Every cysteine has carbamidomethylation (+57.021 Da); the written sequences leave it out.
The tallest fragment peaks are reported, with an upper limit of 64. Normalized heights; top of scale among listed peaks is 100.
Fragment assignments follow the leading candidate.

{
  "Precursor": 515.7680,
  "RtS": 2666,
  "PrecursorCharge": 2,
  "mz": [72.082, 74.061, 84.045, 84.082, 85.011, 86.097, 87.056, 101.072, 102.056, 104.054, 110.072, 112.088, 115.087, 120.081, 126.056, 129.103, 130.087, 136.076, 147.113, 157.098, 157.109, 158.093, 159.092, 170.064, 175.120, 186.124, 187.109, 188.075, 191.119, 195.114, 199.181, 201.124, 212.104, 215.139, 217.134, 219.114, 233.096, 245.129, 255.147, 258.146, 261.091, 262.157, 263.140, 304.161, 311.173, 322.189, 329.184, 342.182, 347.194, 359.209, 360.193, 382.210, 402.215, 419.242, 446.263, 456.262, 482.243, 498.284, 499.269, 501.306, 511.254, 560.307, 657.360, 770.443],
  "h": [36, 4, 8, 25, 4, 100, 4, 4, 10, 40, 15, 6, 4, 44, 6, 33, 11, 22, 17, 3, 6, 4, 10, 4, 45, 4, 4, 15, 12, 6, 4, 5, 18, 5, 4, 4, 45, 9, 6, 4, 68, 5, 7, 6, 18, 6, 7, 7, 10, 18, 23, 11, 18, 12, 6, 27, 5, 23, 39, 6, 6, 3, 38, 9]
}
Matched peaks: 86.097 L/I immonium, 261.091 b2+, 233.096 a2+, 104.054 M immonium, 657.360 y6+, 72.082 V immonium, 129.103 y1-H2O+, 84.082 K-NH3 immonium, 311.173 int PNV, 147.113 y1+, 130.087 y1-NH3+, 382.210 int PNVA, 102.056 E immonium, 347.194 y3+, 770.443 y7+, 84.045 E-H2O immonium, 329.184 y6++, 511.254 int PNVAE, 446.263 y4+, 87.056 N immonium, 258.146 y2-H2O+, 560.307 y5+
Proposed sequence: MEIPNVAEK
Assignment confidence: 99%
Not ruled out: none close
Mods: none
Mass error: +4.8 ppm
Matched intensity: 51%
Bond coverage: 6 of 8
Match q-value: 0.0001
Protein: Corrinoid/iron-sulfur protein small subunit (acsD, Q1PYX6)
Position in protein: 1-9
Order not fixed by the main ion series: M1-E2, A7-E8

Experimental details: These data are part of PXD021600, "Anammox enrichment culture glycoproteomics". The study covers Candidatus Kuenenia stuttgartensis and Candidatus Brocadia sapporoensis. The proteins underwent trypsin digestion. Instrument and fragmentation method: Q Exactive, HCD.